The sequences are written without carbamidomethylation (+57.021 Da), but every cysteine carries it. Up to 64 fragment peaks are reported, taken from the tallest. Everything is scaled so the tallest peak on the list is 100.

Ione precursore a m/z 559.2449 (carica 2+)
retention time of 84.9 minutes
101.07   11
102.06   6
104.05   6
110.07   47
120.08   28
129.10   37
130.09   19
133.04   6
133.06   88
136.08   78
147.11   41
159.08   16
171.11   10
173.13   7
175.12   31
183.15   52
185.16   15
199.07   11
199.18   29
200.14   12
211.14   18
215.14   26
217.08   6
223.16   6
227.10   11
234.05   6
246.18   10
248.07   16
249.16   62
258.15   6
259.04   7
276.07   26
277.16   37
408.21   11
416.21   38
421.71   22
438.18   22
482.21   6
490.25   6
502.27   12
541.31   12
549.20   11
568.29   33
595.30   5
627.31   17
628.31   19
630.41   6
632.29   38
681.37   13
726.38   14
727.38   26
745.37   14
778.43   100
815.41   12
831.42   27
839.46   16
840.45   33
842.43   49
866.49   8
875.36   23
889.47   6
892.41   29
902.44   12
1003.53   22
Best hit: DCPIFYM[Oxidation]R
Estimated confidence: 60%
Not ruled out: DCPIYYMR 40%
Another sequence also explains some of the peaks.
Matched peaks (top candidate):
  175.12 y1+
  632.29 y4+
  745.37 y5+
  842.43 y6+
  421.71 y6++
  276.07 b2+
  568.29 y4-CH4SO+
  778.43 y6-CH4SO+
  248.07 a2+
  104.05 imm M
  120.08 imm F
  133.04 imm C(cam)
  136.08 imm Y

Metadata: Sample details: organism: Gallus gallus; fraction: high-pH fraction 7. Digestion was done with trypsin. Spectra were acquired by HCD fragmentation; the instrument was Q Exactive.